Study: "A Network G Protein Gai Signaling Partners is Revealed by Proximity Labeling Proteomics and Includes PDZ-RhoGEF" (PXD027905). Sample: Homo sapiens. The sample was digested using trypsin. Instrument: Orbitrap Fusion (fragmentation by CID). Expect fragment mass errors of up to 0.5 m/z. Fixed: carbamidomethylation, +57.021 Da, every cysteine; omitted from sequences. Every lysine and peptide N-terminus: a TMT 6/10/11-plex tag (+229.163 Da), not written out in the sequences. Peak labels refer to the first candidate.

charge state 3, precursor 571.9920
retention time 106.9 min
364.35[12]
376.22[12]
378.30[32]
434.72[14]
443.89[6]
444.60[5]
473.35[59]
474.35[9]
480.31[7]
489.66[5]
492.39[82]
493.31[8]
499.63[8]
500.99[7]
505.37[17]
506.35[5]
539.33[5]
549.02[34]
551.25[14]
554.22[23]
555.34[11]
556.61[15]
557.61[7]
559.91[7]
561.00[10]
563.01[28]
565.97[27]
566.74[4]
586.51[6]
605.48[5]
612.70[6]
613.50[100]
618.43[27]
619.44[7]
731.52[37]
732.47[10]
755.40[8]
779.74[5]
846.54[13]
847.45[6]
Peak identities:
  376.22 y1
  378.30 b4²⁺
  434.72 b5²⁺
  480.31 y6²⁺
  492.39 b6²⁺
  505.37 y2
  506.35 y2 isotope
  549.02 y7²⁺ or b7²⁺
  565.97 p-H2O³⁺
  605.48 b8²⁺
  613.50 y8²⁺
  618.43 y3
  619.44 y3 isotope
  731.52 y4
  732.47 y4 isotope
  755.40 b4
  846.54 y5
  847.45 y5 isotope
Suggested sequence: VCEHLN(deam)LLEK - 98%
PTMs: deamidation on N6
Error: +0.3 ppm
Matched intensity: 63%
Cleavages seen: 7 of 9
Precursor neutral mass: 1712.954 Da
Residues whose order the peaks leave open: V1-C2, E3-H4